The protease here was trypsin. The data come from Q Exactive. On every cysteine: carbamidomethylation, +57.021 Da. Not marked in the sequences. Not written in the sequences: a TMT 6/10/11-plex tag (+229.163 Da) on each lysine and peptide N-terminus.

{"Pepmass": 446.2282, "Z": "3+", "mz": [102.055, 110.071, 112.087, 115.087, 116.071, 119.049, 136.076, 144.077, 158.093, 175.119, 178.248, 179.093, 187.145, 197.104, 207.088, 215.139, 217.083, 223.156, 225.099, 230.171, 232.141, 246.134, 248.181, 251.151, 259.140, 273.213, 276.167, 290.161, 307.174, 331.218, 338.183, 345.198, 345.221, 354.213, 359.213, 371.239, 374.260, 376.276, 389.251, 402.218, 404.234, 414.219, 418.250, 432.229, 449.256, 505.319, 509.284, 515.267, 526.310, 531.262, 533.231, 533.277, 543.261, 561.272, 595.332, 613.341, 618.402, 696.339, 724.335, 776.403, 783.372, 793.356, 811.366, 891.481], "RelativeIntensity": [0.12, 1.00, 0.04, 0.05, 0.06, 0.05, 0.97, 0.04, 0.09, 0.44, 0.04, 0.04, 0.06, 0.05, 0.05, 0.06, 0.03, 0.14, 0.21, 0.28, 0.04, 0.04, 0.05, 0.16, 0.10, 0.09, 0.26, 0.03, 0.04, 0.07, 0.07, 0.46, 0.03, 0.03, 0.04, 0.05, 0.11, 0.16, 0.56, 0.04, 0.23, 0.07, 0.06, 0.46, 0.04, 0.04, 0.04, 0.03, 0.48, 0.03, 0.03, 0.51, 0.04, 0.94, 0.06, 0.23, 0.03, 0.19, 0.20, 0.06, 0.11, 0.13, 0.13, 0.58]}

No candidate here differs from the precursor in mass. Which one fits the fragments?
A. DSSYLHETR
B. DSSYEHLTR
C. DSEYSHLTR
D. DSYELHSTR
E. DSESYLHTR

Option C, DSEYSHLTR. Matched b and y ions: 5 for A, 8 for B, 13 for C, 8 for D and 9 for E.

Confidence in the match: 99%
Ion assignments:
immonium E	102.055
immonium H	110.071
immonium R-17	112.087
immonium Y	136.076
y(1)-17	158.093
y(1)	175.119
internal LT-28	187.145
internal SH-28	197.104
internal SH-18	207.088
internal LT	215.139
internal SE	217.083
internal HL-28	223.156
internal SH	225.099
intact tag	230.171
internal HL	251.151
y(2)-17	259.140
y(2)	276.167
y(5)^2+	307.174
internal SHL	338.183
b(1)	345.198
y(3)-18	371.239
y(3)	389.251
a(2)	404.234
b(2)-18	414.219
b(2)	432.229
y(4)-17	509.284
y(4)	526.310
b(7)^2+	531.262
a(3)	533.277
b(3)-18	543.261
b(3)	561.272
y(5)-18	595.332
y(5)	613.341
a(4)	696.339
b(4)	724.335
y(6)	776.403
a(5)	783.372
b(5)-18	793.356
b(5)	811.366